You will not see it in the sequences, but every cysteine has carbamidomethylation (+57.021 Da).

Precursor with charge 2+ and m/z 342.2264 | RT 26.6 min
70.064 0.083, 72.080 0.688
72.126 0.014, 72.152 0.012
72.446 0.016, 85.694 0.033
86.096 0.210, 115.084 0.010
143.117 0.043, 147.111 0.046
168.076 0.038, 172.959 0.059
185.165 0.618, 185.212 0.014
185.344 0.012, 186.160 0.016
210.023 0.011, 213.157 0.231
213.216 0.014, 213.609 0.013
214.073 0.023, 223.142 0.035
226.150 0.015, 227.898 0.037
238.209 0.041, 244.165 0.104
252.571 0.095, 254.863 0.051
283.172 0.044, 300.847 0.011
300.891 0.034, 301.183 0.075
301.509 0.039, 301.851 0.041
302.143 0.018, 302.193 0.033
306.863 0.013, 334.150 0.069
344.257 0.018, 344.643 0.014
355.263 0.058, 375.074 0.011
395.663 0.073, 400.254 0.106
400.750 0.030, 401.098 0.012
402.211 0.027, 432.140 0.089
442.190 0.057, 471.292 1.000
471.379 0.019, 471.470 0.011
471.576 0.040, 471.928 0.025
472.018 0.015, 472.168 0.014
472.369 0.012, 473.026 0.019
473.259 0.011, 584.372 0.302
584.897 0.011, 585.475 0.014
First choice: VLAVGPK
Conf.: 0.99
PTMs: none; Formula: C32H58N8O8; Error: +0.7 ppm; Share of listed intensity explained: 71%; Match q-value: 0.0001; Precursor neutral mass: 682.438 Da; Order not shown by the fragments: none
Marked peaks: 70.064 -> Imm-P, 72.080 -> Imm-V, 86.096 -> Imm-L/I, 147.111 -> y1, 185.165 -> a2, 213.157 -> b2, 244.165 -> y2, 283.172 -> y3-H2O, 301.183 -> y3, 400.254 -> y4, 471.292 -> y5, 584.372 -> y6

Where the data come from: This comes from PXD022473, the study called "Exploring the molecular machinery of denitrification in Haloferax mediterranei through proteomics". This one is from Haloferax mediterranei ATCC 33500. Sample details: strain: R-4 (ATCC 33500); material: membrane fraction (detergent micelles); genotype: wild type; treatment: anaerobic with 50 mM nitrate (denitrifying); time: 6 days anaerobic incubation; medium: 20% salt water with 0.5% yeast extract; extract: Triton X-100 solubilised membrane proteins; method: reversed-phase peptide LC, positive ESI QTOF, Auto MS/MS. The protease here was trypsin. These are CID spectra.